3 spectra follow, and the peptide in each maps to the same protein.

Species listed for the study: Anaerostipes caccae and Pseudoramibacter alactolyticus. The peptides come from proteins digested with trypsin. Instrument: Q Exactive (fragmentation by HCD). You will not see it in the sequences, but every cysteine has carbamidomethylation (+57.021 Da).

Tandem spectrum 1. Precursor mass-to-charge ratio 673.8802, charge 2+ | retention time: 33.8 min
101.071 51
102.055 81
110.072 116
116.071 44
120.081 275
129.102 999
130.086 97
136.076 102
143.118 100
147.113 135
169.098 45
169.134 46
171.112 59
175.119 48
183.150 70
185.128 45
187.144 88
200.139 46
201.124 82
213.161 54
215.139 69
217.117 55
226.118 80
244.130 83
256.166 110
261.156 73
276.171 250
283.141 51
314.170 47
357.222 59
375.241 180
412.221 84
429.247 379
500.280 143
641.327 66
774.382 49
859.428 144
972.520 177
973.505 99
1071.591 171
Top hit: FKVIMDIAPANK [99%]
Peak assignments:
* 129.102 = y1-H2O
* 429.247 = y4
* 120.081 = imm. F
* 276.171 = b2
* 375.241 = b3
* 972.520 = y9
* 1071.591 = y10
* 859.428 = y8
* 500.280 = y5
* 147.113 = y1
* 130.086 = y1-NH3
* 412.221 = y4-NH3
* 244.130 = y2-NH3
* 261.156 = y2
* 213.161 = int(VI)
* 283.141 = int(PAN)
* 185.128 = int(IA)
* 169.098 = int(AP)

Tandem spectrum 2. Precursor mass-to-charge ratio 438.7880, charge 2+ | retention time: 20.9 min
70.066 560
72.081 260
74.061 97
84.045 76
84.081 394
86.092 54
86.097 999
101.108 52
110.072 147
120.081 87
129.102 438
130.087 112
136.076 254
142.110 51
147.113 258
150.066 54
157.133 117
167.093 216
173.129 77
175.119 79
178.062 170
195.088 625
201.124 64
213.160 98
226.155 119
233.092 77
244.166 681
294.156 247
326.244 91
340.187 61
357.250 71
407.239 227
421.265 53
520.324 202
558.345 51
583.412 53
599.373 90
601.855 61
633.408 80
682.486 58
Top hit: GHVLILPK [99%]
Peak assignments:
* 86.097 = imm. L/I
* 244.166 = y2
* 195.088 = b2
* 70.066 = imm. P
* 129.102 = y1-H2O
* 84.081 = imm. K-NH3
* 72.081 = imm. V
* 147.113 = y1
* 294.156 = b3
* 407.239 = b4
* 167.093 = a2
* 520.324 = b5
* 110.072 = imm. H
* 226.155 = y2-H2O
* 130.087 = y1-NH3
* 213.160 = int(VL)
* 326.244 = int(VLI)
* 633.408 = b6
* 357.250 = y3
* 682.486 = y6
* 583.412 = y5
* 101.108 = imm. K

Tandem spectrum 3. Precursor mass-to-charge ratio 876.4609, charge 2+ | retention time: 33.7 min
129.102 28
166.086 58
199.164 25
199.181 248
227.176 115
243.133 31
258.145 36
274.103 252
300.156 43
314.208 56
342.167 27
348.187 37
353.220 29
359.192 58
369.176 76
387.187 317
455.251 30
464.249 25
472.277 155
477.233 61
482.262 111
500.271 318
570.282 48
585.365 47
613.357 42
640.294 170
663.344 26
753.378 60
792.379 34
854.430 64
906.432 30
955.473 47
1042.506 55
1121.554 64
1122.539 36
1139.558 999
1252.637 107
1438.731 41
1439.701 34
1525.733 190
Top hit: IISGEIPSTTIYENSK [99%]
Peak assignments:
* 1139.558 = y10
* 500.271 = b5
* 387.187 = int(ISGE)
* 274.103 = int(SGE)
* 199.181 = a2
* 1525.733 = y14
* 640.294 = y5
* 472.277 = a5
* 227.176 = b2
* 482.262 = b5-H2O
* 1252.637 = y11
* 1121.554 = y10-H2O
* 854.430 = y7
* 477.233 = y4
* 753.378 = y6
* 314.208 = b3
* 1042.506 = y9
* 570.282 = y10++
* 585.365 = a6
* 955.473 = y8
* 300.156 = int(GEI)
* 613.357 = b6
* 348.187 = y3
* 1122.539 = y10-NH3
* 258.145 = int(ISG)
* 243.133 = int(EI)
* 353.220 = b4-H2O
* 129.102 = y1-H2O

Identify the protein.
Histidine triad domain protein (ANACAC_03075, B0MHW3, Anaerostipes caccae).

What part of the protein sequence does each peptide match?
IISGEIPSTTIYENSK (14-29), FKVIMDIAPANK (30-41), GHVLILPK (42-49).

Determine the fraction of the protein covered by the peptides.
Residues covered: 36; residues in the protein: 141; coverage: 26%.